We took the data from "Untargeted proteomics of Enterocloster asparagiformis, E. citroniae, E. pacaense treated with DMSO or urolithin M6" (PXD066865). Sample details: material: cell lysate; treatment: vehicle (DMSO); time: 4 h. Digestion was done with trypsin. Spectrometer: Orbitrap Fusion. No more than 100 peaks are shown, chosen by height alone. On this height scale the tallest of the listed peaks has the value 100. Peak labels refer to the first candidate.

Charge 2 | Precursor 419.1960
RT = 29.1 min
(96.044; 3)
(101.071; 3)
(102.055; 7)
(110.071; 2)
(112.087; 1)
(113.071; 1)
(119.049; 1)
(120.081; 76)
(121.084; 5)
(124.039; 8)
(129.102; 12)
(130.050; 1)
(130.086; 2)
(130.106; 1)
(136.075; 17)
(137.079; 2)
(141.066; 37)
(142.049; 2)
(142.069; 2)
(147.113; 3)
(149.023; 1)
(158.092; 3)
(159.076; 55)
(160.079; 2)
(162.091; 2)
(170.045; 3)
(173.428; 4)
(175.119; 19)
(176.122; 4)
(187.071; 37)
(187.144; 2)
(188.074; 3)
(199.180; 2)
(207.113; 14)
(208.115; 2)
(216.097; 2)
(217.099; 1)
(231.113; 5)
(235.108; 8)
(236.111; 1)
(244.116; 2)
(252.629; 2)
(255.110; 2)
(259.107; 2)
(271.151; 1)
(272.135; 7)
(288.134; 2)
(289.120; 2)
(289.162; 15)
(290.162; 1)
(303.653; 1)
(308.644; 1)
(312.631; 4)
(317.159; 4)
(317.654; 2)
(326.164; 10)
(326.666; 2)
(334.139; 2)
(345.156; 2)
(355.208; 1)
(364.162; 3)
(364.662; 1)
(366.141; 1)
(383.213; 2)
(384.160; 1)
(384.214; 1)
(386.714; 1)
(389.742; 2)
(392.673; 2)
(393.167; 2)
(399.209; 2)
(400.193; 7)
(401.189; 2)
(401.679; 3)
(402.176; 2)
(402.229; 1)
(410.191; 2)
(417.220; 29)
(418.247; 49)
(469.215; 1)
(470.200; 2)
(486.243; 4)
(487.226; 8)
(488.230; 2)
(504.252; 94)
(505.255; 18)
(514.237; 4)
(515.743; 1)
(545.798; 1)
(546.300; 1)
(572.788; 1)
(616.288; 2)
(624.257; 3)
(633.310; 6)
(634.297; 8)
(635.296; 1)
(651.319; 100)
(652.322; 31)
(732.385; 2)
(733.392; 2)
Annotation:
Q immonium	101.07
E immonium	102.06
R-NH3 immonium	112.09
F immonium	120.08
F immonium+i	121.08
y1-NH3	158.09
a2	159.08
a2+i	160.08
y1	175.12
y1+i	176.12
b2	187.07
b2+i	188.07
int FS-CO	207.11
int FS-CO+i	208.12
int SQ	216.10
int FS-H2O	217.10
int FS	235.11
int FS+i	236.11
y4-NH3^2	244.12
y4^2	252.63
y2-H2O	271.15
y2-NH3	272.14
y2	289.16
y2+i	290.16
y5-H2O^2	317.16
y5-NH3^2	317.65
y5^2	326.16
y5^2+i	326.67
b3	334.14
y3-H2O	399.21
y3-NH3	400.19
prec-H2O^2	410.19
y3	417.22
y4-H2O	486.24
y4-NH3	487.23
y4-NH3+i	488.23
y4	504.25
y4+i	505.26
y5-H2O	633.31
y5-NH3	634.30
y5-NH3+i	635.30
y5	651.32
y5+i	652.32
Peptide: GEFSQNR
Confidence: confident
Elemental formula: C34H52N12O13
Calculated monoisotopic mass: 836.3777 Da
Error: -0.3 ppm
Matched intensity: 73%
Bond coverage: 5 of 6
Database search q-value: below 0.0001
Protein's organism: Enterocloster hominis
Precursor neutral mass: 836.377 Da
Order not shown by the fragments: G1-E2